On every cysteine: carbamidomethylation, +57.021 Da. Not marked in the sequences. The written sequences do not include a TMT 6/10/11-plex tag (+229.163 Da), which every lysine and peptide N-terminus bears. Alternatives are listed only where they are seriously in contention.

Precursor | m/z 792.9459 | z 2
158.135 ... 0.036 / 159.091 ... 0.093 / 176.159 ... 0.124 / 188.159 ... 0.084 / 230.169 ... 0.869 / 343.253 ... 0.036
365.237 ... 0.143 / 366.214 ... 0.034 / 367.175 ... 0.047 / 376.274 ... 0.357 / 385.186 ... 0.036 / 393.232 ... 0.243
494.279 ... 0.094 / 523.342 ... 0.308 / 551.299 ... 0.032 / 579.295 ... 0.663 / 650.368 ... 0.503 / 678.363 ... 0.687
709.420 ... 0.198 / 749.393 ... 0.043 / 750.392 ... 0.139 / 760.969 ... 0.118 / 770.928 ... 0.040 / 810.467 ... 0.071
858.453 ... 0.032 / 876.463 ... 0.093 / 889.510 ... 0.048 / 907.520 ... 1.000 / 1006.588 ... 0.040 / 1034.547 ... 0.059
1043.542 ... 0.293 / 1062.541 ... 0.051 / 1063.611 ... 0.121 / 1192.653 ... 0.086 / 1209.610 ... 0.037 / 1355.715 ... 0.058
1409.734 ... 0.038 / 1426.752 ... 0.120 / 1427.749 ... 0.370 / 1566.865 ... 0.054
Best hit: YEGVPTWFK
Probability: 0.99
Mods: only the fixed ones
Error: +1.2 ppm
Explained intensity: 79%
Cleavages seen: 8 of 8
Protein match: Mitochondrial dicarboxylate carrier (NEMVEDRAFT_v1g189804, A7SH35)
Protein positions: 166-174
Species: Nematostella vectensis
Assignments:
158.135 ... 0.036 [?] / 159.091 ... 0.093 [immonium W] / 176.159 ... 0.124 [?] / 188.159 ... 0.084 [?] / 230.169 ... 0.869 [intact tag] / 343.253 ... 0.036 [?]
365.237 ... 0.143 [a1] / 366.214 ... 0.034 [?] / 367.175 ... 0.047 [int PTW-H2O] / 376.274 ... 0.357 [y1] / 385.186 ... 0.036 [int PTW] / 393.232 ... 0.243 [b1]
494.279 ... 0.094 [a2] / 523.342 ... 0.308 [y2] / 551.299 ... 0.032 [a3] / 579.295 ... 0.663 [b3] / 650.368 ... 0.503 [a4] / 678.363 ... 0.687 [b4]
709.420 ... 0.198 [y3] / 749.393 ... 0.043 [?] / 750.392 ... 0.139 [?] / 760.969 ... 0.118 [?] / 770.928 ... 0.040 [?] / 810.467 ... 0.071 [y4]
858.453 ... 0.032 [b6-H2O] / 876.463 ... 0.093 [b6] / 889.510 ... 0.048 [y5-H2O] / 907.520 ... 1.000 [y5] / 1006.588 ... 0.040 [y6] / 1034.547 ... 0.059 [a7]
1043.542 ... 0.293 [?] / 1062.541 ... 0.051 [b7] / 1063.611 ... 0.121 [y7] / 1192.653 ... 0.086 [y8] / 1209.610 ... 0.037 [b8] / 1355.715 ... 0.058 [?]
1409.734 ... 0.038 [?] / 1426.752 ... 0.120 [?] / 1427.749 ... 0.370 [?] / 1566.865 ... 0.054 [?]

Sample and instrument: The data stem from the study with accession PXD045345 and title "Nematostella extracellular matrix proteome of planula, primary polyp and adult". Species sampled: Nematostella vectensis. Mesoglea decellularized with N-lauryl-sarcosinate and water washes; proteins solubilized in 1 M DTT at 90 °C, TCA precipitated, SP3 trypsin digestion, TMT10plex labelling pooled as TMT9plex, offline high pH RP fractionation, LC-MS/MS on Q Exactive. Sample details: material: decellularized mesoglea (extracellular matrix). Proteins were cut into peptides with trypsin. The spectra were recorded on Q Exactive.